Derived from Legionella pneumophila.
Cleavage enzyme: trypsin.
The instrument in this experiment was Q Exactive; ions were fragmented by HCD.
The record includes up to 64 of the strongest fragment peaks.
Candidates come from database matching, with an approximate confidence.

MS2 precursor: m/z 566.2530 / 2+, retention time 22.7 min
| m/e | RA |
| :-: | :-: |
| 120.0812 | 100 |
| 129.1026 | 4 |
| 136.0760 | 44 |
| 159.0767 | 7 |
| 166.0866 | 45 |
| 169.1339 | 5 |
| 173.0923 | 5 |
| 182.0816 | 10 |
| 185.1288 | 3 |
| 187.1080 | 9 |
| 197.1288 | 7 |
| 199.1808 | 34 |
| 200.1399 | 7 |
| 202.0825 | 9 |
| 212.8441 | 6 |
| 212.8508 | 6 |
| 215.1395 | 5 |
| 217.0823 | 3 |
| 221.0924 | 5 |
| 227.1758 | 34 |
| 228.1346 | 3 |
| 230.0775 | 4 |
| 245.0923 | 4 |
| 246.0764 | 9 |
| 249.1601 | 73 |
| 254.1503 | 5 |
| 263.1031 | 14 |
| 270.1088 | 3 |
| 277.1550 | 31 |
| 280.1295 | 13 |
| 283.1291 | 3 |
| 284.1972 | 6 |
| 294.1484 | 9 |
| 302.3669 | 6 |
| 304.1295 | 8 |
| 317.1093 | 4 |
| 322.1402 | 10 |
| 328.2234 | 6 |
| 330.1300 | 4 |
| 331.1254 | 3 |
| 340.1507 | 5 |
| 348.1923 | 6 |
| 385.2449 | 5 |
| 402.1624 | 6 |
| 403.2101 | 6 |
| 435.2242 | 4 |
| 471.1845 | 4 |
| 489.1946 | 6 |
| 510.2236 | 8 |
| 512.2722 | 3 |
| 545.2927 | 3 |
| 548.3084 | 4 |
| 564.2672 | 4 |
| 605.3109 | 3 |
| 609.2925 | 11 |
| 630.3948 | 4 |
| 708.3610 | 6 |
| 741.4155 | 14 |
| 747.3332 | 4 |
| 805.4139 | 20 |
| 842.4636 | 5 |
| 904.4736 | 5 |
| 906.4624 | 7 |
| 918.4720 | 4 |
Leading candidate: YIATDNSSNF 0.50 or YLATDNSSNF 0.50
I/L variants: identical fragment masses.
Measured neutral mass: 1130.491 Da
Ions assigned, assuming the first: immonium F (120.0812); immonium Y (136.0760); y1 (166.0866); internal-AT (173.0923); internal-IA (185.1288); internal-NS (202.0825); internal-TD (217.0823); internal-DN (230.0775); a2 (249.1601); y2-17 (263.1031); b2 (277.1550); y2 (280.1295); internal-DNS (317.1093); internal-TDN (331.1254); b3 (348.1923); internal-ATDN (402.1624); b5 (564.2672); b7-18 (747.3332)